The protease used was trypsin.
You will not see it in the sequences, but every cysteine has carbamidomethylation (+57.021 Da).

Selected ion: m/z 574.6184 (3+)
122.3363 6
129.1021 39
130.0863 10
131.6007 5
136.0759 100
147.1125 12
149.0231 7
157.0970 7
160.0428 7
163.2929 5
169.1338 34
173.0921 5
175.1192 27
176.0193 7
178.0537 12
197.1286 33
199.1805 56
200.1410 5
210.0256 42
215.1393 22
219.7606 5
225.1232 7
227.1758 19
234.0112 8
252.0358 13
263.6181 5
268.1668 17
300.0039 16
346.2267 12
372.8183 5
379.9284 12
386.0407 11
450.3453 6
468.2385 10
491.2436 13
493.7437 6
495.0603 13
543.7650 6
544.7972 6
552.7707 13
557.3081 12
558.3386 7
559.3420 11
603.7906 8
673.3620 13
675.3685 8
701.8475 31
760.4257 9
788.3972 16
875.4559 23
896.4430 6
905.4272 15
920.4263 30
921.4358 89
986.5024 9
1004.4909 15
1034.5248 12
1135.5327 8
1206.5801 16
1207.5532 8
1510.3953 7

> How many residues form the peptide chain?
Peptide length = 16 residues.

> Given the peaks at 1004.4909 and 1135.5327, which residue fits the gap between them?
A difference of 131.0418 is observed; it matches methionine (M), residue mass 131.0405.

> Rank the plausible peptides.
{"VGYPVAMEN[Deamidated]GAEEVKK": 0.98}

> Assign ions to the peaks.
147.11 is y1, 760.43 is y7, 875.46 is y8, 1004.49 is y9, 1135.53 is y10, 1206.58 is y11, 603.79 is y11^2, 701.85 is y13^2, 468.24 is y13^3, 157.10 is b2, 130.09 is y1-NH3, 493.74 is y9-H2O^2, 129.10 is a2, 268.17 is int(PVA), 136.08 is immonium Y